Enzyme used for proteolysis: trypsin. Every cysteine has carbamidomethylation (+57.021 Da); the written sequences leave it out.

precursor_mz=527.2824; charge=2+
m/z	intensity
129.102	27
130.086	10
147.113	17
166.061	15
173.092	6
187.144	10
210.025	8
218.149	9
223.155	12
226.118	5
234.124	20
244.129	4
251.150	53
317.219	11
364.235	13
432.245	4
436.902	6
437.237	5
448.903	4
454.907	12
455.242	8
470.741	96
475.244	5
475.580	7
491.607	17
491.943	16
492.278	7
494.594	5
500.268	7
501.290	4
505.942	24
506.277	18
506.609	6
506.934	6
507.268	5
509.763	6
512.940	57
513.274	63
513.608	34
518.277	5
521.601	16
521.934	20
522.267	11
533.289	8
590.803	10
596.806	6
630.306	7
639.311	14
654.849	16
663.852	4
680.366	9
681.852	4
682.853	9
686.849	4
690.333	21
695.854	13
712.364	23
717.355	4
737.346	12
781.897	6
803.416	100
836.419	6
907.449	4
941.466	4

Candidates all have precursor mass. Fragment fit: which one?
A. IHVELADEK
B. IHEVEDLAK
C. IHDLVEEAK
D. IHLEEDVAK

D

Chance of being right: 99%
Annotated peaks: 147.113 y1, 218.149 y2, 317.219 y3, 432.245 y4, 690.333 y6, 803.416 y7, 470.741 y8^2, 251.150 b2, 364.235 b3, 737.346 b6, 836.419 b7, 907.449 b8, 129.102 y1-18, 130.086 y1-17, 223.155 a2, 518.277 precursor-18^2